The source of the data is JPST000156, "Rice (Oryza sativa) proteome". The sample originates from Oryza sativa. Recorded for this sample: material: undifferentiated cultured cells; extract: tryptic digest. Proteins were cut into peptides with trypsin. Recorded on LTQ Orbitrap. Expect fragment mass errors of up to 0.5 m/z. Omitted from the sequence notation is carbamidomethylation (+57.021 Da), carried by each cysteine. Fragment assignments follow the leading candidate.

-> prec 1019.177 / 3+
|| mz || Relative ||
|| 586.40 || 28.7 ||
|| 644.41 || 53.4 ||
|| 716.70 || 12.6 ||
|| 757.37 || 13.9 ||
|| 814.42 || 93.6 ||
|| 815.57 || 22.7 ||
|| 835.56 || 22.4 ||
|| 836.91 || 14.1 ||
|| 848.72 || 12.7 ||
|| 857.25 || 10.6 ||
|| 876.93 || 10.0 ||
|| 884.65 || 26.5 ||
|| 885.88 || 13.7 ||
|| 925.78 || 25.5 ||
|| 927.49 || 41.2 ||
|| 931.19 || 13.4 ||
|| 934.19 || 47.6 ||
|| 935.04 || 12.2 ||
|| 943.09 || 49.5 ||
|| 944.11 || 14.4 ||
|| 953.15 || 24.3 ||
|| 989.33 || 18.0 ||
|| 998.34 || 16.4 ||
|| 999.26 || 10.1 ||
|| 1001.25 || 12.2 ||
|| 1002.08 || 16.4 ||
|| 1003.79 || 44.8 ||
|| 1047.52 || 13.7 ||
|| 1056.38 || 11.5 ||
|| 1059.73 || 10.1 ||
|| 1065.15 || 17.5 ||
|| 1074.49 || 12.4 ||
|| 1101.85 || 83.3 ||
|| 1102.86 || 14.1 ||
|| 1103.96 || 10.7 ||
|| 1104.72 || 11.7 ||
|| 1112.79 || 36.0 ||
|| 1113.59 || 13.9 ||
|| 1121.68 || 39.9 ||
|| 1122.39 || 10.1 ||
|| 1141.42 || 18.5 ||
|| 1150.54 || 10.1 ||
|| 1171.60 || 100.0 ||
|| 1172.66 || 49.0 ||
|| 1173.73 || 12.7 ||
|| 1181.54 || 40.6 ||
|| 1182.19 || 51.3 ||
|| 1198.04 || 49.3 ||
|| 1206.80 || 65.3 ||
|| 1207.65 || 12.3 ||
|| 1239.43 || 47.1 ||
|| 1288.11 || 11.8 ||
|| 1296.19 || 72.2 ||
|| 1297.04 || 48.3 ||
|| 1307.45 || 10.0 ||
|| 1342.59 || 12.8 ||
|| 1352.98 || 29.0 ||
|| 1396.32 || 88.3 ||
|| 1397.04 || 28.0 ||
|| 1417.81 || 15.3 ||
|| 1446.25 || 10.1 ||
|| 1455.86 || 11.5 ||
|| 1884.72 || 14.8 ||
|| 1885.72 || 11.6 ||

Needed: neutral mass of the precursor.
The neutral mass is 3054.509 Da, from (m/z − 1.00728) × 3.

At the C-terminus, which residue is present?
Residue: lysine (K).

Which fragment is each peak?
y6+ (644.41); y7+ (757.37); y8+ (814.42); y9+ (927.49); y10+ (1074.49); y11+ (1171.60); y11++ (586.40); y13+ (1342.59); y14+ (1455.86); y17++ (884.65); y18++ (953.15); y19++ (1003.79); y21++ (1101.85); y22++ (1181.54); y23++ (1239.43); y24++ (1296.19); y25++ (1352.98); y26++ (1396.32); y26+++ (931.19); b15++ (857.25); b17+ (1884.72); b17++ (943.09); b19++ (1065.15); b20++ (1121.68); b21++ (1150.54); b22++ (1206.80); b16-H2O++ (876.93); b26-H2O++ (1417.81); b27-H2O++ (1446.25); y8+ isotope (815.57); y11+ isotope (1172.66); b17+ isotope (1885.72)

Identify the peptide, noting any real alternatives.
* TYSINDCPVTHPSQLGNPFLGLPLETGK (99%)